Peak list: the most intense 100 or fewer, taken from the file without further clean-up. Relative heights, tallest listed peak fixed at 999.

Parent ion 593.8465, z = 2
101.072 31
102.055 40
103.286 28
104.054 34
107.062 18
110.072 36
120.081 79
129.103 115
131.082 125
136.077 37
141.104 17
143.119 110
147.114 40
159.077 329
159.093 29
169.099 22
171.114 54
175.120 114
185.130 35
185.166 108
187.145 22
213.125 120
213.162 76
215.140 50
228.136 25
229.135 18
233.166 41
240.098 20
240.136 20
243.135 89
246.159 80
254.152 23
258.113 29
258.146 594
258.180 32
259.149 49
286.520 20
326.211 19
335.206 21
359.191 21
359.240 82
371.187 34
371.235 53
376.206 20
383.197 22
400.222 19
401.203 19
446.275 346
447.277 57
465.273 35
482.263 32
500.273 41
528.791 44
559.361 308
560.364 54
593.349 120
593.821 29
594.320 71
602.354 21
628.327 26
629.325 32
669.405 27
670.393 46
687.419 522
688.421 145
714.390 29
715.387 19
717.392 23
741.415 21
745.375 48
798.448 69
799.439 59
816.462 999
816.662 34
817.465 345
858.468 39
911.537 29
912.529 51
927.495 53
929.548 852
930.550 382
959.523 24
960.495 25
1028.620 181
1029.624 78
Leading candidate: SAVLEQLSLAR, probability 99%
PTMs: none
Molecular formula: C51H91N15O17
Bond coverage: 9 of 10
From protein: HlyD family secretion protein (C3Y92_01720, A0A4P6HHR7)
Location: 156-166
Labelled peaks: 175.12 is y(1) +R, 246.16 is y(2) +A, 359.24 is y(3) +L, 446.28 is y(4) +S, 559.36 is y(5) +L, 687.42 is y(6) +Q, 816.46 is y(7) +E, 929.55 is y(8) +L, 465.27 is y(8)(2+), 1028.62 is y(9) +V, 159.08 is b(2) +SA, 258.15 is b(3) +V, 371.24 is b(4) +L, 500.27 is b(5) +E, 628.33 is b(6) +Q, 741.42 is b(7) +L, 669.41 is y(6)-18, 670.39 is y(6)-17, 335.21 is y(6)-18(2+), 798.45 is y(7)-18, 799.44 is y(7)-17, 400.22 is y(7)-17(2+), 911.54 is y(8)-18, 912.53 is y(8)-17, 240.14 is b(3)-18, 482.26 is b(5)-18, 131.08 is a(2), 143.12 is internal-AV-28, 171.11 is internal-AV, 185.13 is internal-LA, 185.17 is internal-VL-28, 213.16 is internal-VL, 215.14 is internal-LE-28, 243.14 is internal-LE, 101.07 is imm Q, 102.06 is imm E, 259.15 is b(3) 13C, 447.28 is y(4) 13C, 560.36 is y(5) 13C, 688.42 is y(6) 13C, 817.47 is y(7) 13C, 930.55 is y(8) 13C, 1029.62 is y(9) 13C

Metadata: Conditions of this sample: material: cells; genotype: wild type; treatment: electron donor: methanol; dose: 20 mM; medium: sulfate basal medium with cobalt and vitamin B12; time: mid-exponential phase. The proteins underwent trypsin digestion. Which instrument and fragmentation? Orbitrap Exploris 480 and HCD.